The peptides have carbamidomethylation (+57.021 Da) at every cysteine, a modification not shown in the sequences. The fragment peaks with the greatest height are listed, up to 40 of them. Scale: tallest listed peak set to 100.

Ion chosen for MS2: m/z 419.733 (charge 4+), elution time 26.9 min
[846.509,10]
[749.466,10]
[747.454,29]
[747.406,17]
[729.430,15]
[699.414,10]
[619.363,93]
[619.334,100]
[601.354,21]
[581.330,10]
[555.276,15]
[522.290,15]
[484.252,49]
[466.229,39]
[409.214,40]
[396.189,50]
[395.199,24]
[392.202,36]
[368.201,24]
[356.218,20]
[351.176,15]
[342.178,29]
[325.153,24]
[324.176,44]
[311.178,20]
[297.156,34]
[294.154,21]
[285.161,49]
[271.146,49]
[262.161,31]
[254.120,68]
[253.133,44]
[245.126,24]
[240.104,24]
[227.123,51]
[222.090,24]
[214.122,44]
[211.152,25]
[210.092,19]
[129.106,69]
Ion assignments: 245.126: y2-NH3, 253.133: b3-H2O, 325.153: b4-NH3, 342.178: b4, 395.199: b5-H2O, 396.189: b5-NH3, 409.214: y3, 484.252: b6, 601.354: y5-H2O, 619.363: y5, 729.430: y6-H2O, 747.454: y6, 846.509: y7
Match: QAAAAAASTSVKPIFSR (probable, 90%)
Chemical formula: C73H122N22O23 | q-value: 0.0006 | Source protein: NADH dehydrogenase [ubiquinone] 1 alpha subcomplex subunit 6 (Ndufa6, Q9CQZ5) | Position in protein: 10-26 | Measured neutral mass: 1674.903 Da

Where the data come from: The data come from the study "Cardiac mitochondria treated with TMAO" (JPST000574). The biological material was derived from Mus musculus. Digestion protease: trypsin. Which instrument? TripleTOF 5600.